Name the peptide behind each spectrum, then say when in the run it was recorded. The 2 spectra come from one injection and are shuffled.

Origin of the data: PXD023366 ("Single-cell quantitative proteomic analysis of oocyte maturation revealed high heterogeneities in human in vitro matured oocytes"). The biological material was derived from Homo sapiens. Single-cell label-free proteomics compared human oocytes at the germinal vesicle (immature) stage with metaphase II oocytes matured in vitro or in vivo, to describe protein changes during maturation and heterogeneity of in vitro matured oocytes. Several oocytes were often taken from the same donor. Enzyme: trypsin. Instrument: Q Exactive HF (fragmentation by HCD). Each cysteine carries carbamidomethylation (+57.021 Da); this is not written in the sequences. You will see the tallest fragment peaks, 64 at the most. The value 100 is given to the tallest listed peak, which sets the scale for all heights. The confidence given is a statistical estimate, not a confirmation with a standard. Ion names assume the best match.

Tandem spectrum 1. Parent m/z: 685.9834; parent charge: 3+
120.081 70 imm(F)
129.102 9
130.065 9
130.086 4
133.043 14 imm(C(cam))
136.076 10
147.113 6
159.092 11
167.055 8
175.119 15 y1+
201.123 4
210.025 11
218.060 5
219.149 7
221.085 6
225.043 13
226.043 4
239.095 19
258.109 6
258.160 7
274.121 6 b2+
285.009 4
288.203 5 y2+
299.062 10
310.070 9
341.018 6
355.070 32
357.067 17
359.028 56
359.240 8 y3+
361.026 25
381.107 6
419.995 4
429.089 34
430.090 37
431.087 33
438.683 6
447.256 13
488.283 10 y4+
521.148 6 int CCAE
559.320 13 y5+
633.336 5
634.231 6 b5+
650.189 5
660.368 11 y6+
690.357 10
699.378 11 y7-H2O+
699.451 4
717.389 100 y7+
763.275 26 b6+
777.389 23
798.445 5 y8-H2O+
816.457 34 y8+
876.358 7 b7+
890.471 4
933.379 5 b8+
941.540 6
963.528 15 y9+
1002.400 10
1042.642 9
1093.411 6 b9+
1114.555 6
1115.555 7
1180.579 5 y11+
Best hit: ICCAEELGCFVGTAEALR [high]
Eluted at 64.0 min

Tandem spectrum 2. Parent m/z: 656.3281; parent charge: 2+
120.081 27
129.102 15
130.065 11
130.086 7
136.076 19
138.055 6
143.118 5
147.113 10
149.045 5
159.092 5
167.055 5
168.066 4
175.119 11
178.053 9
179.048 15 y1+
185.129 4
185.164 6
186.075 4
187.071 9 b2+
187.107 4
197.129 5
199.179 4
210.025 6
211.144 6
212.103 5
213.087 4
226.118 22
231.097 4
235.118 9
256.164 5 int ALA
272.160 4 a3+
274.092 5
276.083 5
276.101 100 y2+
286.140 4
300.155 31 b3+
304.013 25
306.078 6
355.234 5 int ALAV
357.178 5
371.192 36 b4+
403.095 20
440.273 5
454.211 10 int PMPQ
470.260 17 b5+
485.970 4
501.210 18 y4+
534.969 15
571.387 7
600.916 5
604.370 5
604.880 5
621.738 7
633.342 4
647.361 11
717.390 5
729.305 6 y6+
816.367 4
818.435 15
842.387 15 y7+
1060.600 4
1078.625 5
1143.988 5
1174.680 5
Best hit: DALAVLPMPQPC [high]
Eluted at 81.6 min